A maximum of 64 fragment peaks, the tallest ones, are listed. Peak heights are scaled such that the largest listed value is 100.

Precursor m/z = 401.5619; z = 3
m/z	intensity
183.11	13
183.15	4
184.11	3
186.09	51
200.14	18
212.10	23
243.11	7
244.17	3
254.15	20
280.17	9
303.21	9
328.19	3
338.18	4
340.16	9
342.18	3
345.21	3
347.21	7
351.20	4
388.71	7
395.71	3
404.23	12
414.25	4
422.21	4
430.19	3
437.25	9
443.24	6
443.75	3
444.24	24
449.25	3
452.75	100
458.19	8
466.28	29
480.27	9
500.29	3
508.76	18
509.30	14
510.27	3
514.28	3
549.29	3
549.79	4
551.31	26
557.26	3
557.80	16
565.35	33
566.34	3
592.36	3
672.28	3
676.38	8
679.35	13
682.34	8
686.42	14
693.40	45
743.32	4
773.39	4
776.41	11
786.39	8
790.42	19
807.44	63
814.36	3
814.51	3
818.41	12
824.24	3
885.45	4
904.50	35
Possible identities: {"ANLPNQVYRK": "99%"}
PTMs: none | Formula: C53H87N17O15 | Precursor mass error: +5.9 ppm | Cleavages seen: 7 of 9 | Protein match: Septin-7 (SEPTIN7, Q16181) | Protein's organism: Homo sapiens | Neutral mass: 1201.664 Da | Stretches of unproven order: A1-N2, R9-K10
Peak identities:
PN-CO internal: 184.11
b_2: 186.09
PN internal: 212.10
NQ internal: 243.11
y_2: 303.21
PNQ internal: 340.16
NQV internal: 342.18
y_6-NH3++: 395.71
y_6++: 404.23
y_7-NH3++: 444.24
y_3-NH3: 449.25
y_7++: 452.75
y_3: 466.28
y_8++: 509.30
b_5: 510.27
y_9-NH3++: 557.80
y_4: 565.35
y_5-NH3: 676.38
y_5: 693.40
y_6-NH3: 790.42
y_6: 807.44
y_7: 904.50

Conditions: Origin (species): Homo sapiens. Sample conditions: run type: fraction series; material: cell lysate tryptic digest; method: 2D SCX-RP UHPLC-MS/MS, short gradients; fraction: SCX 100 mM salt step. How were the ions fragmented? By HCD.